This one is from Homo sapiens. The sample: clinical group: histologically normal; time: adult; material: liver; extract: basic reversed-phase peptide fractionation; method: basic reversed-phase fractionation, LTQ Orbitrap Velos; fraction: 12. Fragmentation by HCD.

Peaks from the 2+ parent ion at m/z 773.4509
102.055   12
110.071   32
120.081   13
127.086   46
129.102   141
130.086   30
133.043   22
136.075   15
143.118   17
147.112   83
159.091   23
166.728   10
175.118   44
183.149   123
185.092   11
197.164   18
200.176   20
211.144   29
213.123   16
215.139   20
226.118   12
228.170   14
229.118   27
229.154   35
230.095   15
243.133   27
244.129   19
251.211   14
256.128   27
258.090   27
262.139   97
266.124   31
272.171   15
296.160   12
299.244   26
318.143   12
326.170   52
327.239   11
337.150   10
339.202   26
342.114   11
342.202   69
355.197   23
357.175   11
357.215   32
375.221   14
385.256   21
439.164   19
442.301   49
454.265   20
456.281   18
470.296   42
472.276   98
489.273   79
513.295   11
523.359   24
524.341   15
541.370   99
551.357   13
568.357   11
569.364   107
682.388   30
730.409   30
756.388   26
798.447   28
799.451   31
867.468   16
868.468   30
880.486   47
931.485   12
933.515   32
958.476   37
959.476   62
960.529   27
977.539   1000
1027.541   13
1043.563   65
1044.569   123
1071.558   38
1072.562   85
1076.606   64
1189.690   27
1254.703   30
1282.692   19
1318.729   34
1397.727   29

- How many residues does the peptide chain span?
  Residue count: 14.

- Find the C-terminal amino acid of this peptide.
  R = arginine.

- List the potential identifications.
  KVELVPPTPAEIPR (high, 99%)

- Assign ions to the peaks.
  175.118: y1, 272.171: y2, 385.256: y3, 682.388: y6, 880.486: y8, 977.539: y9, 489.273: y9^2, 1076.606: y10, 1189.690: y11, 1318.729: y12, 228.170: b2, 357.215: b3, 470.296: b4, 569.364: b5, 211.144: b2-17, 339.202: b3-18, 551.357: b5-18, 200.176: a2, 442.301: a4, 541.370: a5, 215.139: int. EL-28, 229.118: int. VE, 243.133: int. EL, 296.160: int. PPT, 342.202: int. VEL, 102.055: Imm-E

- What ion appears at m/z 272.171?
  Identity of m/z 272.171: y2 - the last 2 residues (PR), charge 1+.

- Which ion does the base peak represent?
  The peak at m/z 977.539 is y9: the last 9 residues (PPTPAEIPR), charge 1+.

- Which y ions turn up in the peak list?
  y1, y2, y3, y6, y8, y9, y10, y11 and y12.